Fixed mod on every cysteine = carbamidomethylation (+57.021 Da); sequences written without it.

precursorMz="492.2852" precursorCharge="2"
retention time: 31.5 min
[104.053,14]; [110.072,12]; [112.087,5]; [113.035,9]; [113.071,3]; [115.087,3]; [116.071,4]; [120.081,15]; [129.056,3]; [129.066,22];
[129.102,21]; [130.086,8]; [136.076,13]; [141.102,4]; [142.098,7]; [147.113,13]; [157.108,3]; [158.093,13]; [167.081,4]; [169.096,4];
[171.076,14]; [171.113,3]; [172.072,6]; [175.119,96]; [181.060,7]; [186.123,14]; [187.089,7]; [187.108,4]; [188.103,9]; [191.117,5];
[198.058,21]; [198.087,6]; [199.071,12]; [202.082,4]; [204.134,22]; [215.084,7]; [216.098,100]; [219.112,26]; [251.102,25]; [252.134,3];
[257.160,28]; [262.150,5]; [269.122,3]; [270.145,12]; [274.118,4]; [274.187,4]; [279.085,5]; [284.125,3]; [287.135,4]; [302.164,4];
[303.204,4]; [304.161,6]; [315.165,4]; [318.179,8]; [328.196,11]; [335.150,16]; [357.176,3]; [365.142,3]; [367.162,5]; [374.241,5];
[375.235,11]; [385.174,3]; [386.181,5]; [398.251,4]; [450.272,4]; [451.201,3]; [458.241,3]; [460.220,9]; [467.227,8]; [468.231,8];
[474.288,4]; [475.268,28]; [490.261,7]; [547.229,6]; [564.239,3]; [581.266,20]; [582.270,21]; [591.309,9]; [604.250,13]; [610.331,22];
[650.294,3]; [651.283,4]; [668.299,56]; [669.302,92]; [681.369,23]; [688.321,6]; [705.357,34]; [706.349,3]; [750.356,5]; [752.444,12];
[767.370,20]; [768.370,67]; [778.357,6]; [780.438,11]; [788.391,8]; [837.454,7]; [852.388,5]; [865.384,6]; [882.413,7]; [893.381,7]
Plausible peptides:
1) RAAVPDAVGK [75%]
Peak assignments: 681.369 [b7], 204.134 [y2], 610.331 [b6], 129.102 [y1-H2O], 186.123 [y2-H2O], 147.113 [y1], 752.444 [a8], 780.438 [b8], 130.086 [y1-NH3], 837.454 [b9], 374.241 [y4], 112.087 [R-NH3 immonium], 303.204 [y3], 398.251 [b4], 187.108 [y2-NH3]

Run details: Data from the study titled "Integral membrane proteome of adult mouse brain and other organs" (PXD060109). This one is from Mus musculus. Recorded for this sample: genotype: wild type; material: intestine; extract: integral membrane fraction (carbonate-extracted); time: adult. Peptides were generated by digestion with trypsin.